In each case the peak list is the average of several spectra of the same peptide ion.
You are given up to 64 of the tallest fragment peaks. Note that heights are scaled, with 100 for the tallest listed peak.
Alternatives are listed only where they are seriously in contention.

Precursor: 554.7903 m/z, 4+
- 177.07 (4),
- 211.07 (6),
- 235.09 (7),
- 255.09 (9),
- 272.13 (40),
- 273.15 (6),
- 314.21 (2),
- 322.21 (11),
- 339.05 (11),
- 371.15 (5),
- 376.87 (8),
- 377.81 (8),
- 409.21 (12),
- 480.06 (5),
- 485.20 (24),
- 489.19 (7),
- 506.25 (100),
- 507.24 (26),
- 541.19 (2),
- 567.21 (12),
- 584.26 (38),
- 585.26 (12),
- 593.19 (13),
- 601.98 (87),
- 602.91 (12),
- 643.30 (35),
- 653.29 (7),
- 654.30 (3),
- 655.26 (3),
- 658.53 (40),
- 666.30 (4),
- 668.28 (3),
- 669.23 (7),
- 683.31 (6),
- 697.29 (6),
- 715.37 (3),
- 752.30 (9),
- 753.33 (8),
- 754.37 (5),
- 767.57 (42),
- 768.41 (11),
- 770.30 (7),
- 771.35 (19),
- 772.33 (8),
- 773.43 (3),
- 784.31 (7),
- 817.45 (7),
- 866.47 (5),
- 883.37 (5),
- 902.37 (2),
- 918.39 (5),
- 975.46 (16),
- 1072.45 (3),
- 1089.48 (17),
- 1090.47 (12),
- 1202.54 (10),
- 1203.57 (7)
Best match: NLEQVVSMILNGFQHPHPR
Estimated confidence: firm, 99%
Modifications: none; Elemental formula: C98H154N30O27S; Intensity explained: 81%; Bonds covered: 14 of 18; Residues the ladder does not order: N1-Q4, P18-R19
Labelled peaks: b2-NH3 at 211.07, y2-NH3 at 255.09, y2 at 272.13, y5^2 at 322.21, b3-H2O at 339.05, y3 at 409.21, b4 at 485.20, y4-NH3 at 489.19, y4 at 506.25, y4 M+1 at 507.24, b5-NH3 at 567.21, b5 at 584.26, b5 M+1 at 585.26, y10^2 at 601.98, y5 at 643.30, y11^2 at 658.53, b6-NH3 at 666.30, b6 at 683.31, b7-H2O at 752.30, y13^2 at 767.57, b7 at 770.30, y6 at 771.35, y6 M+1 at 772.33, y15^2 at 866.47, b8-H2O at 883.37, y7 at 918.39, y8 at 975.46, y9-NH3 at 1072.45, y9 at 1089.48, y9 M+1 at 1090.47, y10 at 1202.54, y10 M+1 at 1203.57

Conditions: The origin of the sample is Zea mays. Peptide fragmentation: HCD. Fragment tolerance: 0.5 m/z.